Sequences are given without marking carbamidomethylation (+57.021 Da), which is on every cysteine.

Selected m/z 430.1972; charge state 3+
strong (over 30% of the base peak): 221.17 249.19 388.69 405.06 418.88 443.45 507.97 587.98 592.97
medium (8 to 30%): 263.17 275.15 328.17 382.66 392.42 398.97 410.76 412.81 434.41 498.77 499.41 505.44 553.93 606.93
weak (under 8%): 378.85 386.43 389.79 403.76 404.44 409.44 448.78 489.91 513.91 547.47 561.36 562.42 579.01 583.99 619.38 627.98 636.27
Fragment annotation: 507.97 = y8²⁺ | 587.98 = y9²⁺ | 443.45 = y7²⁺ | 498.77 = y8-H2O²⁺ | 263.17 = y2 | 275.15 = b2 | 434.41 = y7-H2O²⁺ | 392.42 = y9³⁺ | 619.38 = y5 | 378.85 = y6²⁺ | 513.91 = b8²⁺
Candidates, best first:
1. NCEEHSRIPF [high, 99%]
Chemical formula: C54H81N17O18S
Theoretical neutral mass: 1287.5666 Da
Error: +2.4 ppm
Matched intensity: 30%
Bonds covered: 6 of 9
Source protein: Collagen alpha-1(XV) chain (COL15A1, P39059)
Species: Homo sapiens
Order not shown by the fragments: S6-I8, P9-F10

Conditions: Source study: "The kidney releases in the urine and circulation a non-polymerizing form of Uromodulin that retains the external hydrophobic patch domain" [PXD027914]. This sample is of Homo sapiens origin. The sample: method: Orbitrap Fusion Lumos, chymotrypsin digest, CID. Protease used: chymotrypsin. Fragmentation: CID. Low-resolution MS/MS; allow 0.5 m/z on fragment masses.